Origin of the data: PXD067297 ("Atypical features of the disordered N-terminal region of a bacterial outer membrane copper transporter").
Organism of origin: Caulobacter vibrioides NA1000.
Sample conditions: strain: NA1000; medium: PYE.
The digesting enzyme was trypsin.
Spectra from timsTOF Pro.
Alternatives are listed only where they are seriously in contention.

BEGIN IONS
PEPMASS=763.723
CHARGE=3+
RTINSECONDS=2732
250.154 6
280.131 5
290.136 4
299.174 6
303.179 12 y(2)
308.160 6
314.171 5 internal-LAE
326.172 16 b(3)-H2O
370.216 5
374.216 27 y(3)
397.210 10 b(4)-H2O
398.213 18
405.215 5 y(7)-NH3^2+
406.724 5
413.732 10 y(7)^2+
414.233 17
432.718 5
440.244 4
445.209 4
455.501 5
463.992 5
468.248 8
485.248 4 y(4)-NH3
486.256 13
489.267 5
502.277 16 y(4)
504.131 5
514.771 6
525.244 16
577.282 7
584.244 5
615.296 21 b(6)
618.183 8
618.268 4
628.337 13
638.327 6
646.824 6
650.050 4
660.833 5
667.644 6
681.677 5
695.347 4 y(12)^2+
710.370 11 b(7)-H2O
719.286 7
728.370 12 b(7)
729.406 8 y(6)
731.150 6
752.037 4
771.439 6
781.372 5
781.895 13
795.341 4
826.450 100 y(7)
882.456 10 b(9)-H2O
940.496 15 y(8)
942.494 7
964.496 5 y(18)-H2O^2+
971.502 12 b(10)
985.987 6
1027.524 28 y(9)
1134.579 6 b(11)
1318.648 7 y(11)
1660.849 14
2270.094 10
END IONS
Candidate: ETLAEAITAAYQSNPNIQAQR [0.98]
Backbone bonds with an ion: 12 of 20 | From protein: Type I secretion outer membrane protein RsaFa (rsaFa, A0A0H3C731) | Location: 33-53 | Protein's organism: Caulobacter vibrioides | Order not fixed by the main ion series: E1-A6, T8-A9, N16-I17, Q20-R21